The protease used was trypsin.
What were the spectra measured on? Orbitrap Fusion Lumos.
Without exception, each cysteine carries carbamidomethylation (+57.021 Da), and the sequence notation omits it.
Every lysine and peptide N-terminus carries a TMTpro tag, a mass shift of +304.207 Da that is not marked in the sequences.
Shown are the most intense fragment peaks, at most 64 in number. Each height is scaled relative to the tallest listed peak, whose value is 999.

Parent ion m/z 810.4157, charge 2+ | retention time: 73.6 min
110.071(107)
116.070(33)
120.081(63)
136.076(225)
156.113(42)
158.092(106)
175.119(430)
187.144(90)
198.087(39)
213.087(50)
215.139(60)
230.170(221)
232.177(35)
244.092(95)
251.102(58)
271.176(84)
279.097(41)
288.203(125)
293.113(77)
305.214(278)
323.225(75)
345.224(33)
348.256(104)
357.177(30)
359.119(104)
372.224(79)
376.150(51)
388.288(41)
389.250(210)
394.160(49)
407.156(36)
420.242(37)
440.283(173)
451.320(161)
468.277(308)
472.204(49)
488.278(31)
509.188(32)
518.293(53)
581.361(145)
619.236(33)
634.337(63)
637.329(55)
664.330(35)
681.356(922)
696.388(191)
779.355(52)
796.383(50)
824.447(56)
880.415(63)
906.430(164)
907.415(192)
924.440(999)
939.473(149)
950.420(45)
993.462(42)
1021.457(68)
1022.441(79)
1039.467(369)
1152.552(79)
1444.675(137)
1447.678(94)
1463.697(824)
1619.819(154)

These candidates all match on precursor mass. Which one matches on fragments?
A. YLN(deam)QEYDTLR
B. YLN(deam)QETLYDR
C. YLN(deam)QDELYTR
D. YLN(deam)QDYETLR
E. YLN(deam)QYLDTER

Pick D, YLN(deam)QDYETLR. How many b and y ions does each candidate match? 11 for A, 9 for B, 11 for C, 14 for D and 9 for E.

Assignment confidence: 0.99
Ions assigned: y7 at 924.440, y5 at 681.356, y1 at 175.119, y8 at 1039.467, b1 at 468.277, whole tag at 305.214, imm Y at 136.076, y3 at 389.250, y7-NH3 at 907.415, b3 at 696.388, a1 at 440.283, y7-H2O at 906.430, parent at 1619.819, b5 at 939.473, b2 at 581.361, y2 at 288.203, y1-NH3 at 158.092, N(deam)QD internal at 359.119, N(deam)Q internal at 244.092, TL-CO internal at 187.144, y2-NH3 at 271.176, y9 at 1152.552, y8-NH3 at 1022.441, y3-NH3 at 372.224, YE internal at 293.113, y8-H2O at 1021.457, TL internal at 215.139, DY-CO internal at 251.102, b4 at 824.447, y4 at 518.293, y6-NH3 at 779.355, YET-H2O internal at 376.150, y6 at 796.383, YET internal at 394.160, LN(deam)QD internal at 472.204, DY internal at 279.097, QDY internal at 407.156, y5-NH3 at 664.330, DYET internal at 509.188, LN(deam)Q internal at 357.177